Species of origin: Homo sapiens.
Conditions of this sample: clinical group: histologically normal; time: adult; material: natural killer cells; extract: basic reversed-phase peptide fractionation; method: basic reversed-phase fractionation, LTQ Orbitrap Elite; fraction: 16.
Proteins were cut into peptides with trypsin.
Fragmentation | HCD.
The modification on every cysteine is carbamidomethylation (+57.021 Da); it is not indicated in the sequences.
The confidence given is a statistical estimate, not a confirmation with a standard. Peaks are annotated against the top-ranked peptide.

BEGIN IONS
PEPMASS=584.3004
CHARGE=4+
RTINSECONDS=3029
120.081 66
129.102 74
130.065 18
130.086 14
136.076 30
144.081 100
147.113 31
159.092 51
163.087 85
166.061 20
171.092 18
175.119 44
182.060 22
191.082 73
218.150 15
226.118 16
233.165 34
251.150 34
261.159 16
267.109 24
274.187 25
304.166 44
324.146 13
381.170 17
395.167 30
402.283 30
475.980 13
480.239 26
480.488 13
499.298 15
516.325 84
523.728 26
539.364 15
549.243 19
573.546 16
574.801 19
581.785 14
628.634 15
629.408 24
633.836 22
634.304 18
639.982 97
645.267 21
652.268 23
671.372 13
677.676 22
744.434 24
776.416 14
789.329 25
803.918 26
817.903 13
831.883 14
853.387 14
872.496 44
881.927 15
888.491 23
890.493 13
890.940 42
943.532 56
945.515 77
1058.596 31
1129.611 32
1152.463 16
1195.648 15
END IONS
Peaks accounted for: 639.982 = y15+++, 163.087 = a1, 516.325 = y4, 191.082 = b1, 120.081 = imm(F), 943.532 = y8, 159.092 = imm(W), 175.119 = y1, 872.496 = y7, 304.166 = b2, 890.940 = y14++, 251.150 = int. IH, 1129.611 = y9, 395.167 = int. HEQ, 402.283 = y3, 480.239 = y15++++, 274.187 = y2, 744.434 = y6, 629.408 = y5, 267.109 = int. HE, 677.676 = y16+++, 633.836 = y10++, 881.927 = y14-H2O++, 499.298 = y4-NH3, 853.387 = b13++, 324.146 = int. HW, 480.488 = y15++++ isotope, 817.903 = y13-NH3++
Likeliest peptide: (+43.01)-FLIHEQQEHWAQDLNKVR [0.99]
Modified residues: carbamylation on the N-terminus | Calculated mass: 2333.1665 Da | Mass error: +2.6 ppm | Precursor neutral mass: 2333.172 Da | Residues whose order the peaks leave open: E5-E8